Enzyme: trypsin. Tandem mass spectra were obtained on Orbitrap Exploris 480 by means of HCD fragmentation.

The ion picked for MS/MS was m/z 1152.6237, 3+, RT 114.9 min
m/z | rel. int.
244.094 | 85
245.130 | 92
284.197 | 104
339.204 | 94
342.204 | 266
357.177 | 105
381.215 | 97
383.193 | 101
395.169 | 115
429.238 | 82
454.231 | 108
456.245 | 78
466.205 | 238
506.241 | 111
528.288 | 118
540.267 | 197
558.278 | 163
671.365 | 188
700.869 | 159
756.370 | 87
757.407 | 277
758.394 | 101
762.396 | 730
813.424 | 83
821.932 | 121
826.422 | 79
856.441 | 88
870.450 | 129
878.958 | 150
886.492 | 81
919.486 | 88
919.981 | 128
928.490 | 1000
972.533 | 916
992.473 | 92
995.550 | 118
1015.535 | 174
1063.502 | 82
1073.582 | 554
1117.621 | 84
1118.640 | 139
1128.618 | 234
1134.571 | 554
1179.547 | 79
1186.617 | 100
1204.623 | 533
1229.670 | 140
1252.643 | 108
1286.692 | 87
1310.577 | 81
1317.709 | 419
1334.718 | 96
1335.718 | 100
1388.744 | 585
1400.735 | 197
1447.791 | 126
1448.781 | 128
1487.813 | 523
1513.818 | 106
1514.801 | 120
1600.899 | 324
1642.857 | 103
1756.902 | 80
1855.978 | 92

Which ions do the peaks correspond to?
{"928.49": "b17²⁺", "972.53": "y8", "762.40": "y6", "1388.74": "y12", "1073.58": "y9", "1204.62": "y10", "1487.81": "y13", "1317.71": "y11", "1600.90": "y14", "757.41": "b14²⁺", "342.20": "b3", "1128.62": "b10", "1400.74": "b13", "540.27": "b5-H2O", "671.37": "b6", "1015.54": "b9", "558.28": "b5", "700.87": "b13²⁺", "878.96": "b16²⁺", "1229.67": "b11", "870.45": "b16-NH3²⁺", "919.98": "b17-NH3²⁺", "821.93": "b15²⁺", "528.29": "y4", "1513.82": "b14", "357.18": "int. NLE", "284.20": "int. IVA", "1642.86": "b15", "1186.62": "y10-H2O", "381.22": "y3", "1855.98": "b17", "919.49": "b17-H2O²⁺", "1286.69": "b12", "244.09": "int. EN", "1117.62": "b21-H2O²⁺", "813.42": "b15-NH3²⁺", "429.24": "b4", "886.49": "b8", "1756.90": "b16", "456.25": "int. LENV"}

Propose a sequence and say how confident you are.
DLISELKSELTGNLENVIVALMTPLPHFYAK
Assignment confidence: 99%

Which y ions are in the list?
y3, y4, y6, y8, y9, y10, y11, y12, y13 and y14.

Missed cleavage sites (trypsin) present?
Missed sites: 1, after K7.